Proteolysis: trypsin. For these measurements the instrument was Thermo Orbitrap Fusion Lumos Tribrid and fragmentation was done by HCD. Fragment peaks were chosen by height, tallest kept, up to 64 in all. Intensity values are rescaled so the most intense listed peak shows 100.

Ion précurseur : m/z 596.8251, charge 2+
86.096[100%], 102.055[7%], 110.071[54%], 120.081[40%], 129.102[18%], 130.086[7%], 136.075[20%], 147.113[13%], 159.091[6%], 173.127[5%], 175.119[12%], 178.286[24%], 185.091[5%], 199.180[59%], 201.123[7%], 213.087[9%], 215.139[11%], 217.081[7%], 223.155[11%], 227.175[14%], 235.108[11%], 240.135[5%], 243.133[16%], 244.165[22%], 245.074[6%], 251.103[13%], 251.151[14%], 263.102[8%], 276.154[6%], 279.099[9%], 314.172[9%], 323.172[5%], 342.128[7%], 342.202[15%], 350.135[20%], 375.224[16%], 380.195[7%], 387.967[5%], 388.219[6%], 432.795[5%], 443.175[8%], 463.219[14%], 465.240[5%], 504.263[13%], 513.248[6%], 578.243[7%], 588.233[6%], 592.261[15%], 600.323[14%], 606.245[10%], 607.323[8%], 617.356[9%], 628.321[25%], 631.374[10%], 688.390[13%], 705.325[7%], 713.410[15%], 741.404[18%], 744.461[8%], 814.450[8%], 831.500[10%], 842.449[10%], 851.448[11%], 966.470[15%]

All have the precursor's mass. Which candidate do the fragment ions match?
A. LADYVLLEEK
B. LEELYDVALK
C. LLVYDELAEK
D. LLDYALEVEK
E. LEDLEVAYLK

Final answer: D, LLDYALEVEK.

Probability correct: 99%
Peak identities:
86.10 → immonium L/I
102.06 → immonium E
129.10 → y1-H2O
130.09 → y1-NH3
136.08 → immonium Y
147.11 → y1
199.18 → a2
227.18 → b2
276.15 → y2
314.17 → int. ALE
342.20 → b3
350.14 → int. DYA
375.22 → y3
463.22 → int. LDYA
504.26 → y4
600.32 → y5-NH3
617.36 → y5
688.39 → y6
851.45 → y7
966.47 → y8